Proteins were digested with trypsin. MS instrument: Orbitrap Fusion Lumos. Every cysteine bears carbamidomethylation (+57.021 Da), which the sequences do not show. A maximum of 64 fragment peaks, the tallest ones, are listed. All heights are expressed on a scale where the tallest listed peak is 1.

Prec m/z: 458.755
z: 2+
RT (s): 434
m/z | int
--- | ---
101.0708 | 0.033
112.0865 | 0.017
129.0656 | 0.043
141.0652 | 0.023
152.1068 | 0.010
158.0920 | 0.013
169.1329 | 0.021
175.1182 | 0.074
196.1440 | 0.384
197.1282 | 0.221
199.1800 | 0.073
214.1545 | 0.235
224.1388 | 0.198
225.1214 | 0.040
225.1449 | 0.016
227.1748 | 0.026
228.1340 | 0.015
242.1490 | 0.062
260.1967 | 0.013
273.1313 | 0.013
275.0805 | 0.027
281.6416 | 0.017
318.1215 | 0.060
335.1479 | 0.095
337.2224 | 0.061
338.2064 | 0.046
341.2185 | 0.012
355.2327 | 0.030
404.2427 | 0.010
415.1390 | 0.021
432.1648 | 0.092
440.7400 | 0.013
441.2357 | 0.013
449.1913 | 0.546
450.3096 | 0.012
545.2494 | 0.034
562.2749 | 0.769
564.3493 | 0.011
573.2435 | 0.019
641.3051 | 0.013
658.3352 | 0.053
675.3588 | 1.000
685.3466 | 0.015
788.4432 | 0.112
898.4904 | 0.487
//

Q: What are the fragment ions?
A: y1 +R (175.1182), y2 +C (335.1479), y3 +N (449.1913), y4 +L (562.2749), y4(2+) (281.6416), y5 +L (675.3588), y6 +L (788.4432), b2 +QL (242.1490), b3 +L (355.2327), y1-NH3 (158.0920), y2-NH3 (318.1215), y3-NH3 (432.1648), y4-NH3 (545.2494), y4-NH3(2+) (273.1313), y5-NH3 (658.3352), b2-H2O (224.1388), b2-NH3 (225.1214), b3-H2O (337.2224), b3-NH3 (338.2064), b4-H2O (450.3096), b5-H2O (564.3493), a1 (101.0708), a2 (214.1545), int. LL-CO (199.1800), int. LL (227.1748), int. LN (228.1340), int. NC (275.0805), int. LLN (341.2185), imm. R-NH3 (112.0865), b2-H2O M+1 (225.1449)

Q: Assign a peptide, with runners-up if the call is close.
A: QLLLNCR (99%)

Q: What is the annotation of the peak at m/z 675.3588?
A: The peak at m/z 675.3588 is the ion y5, which here means the last 5 residues (LLNCR), charge 1+.

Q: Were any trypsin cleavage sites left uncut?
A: The peptide contains none.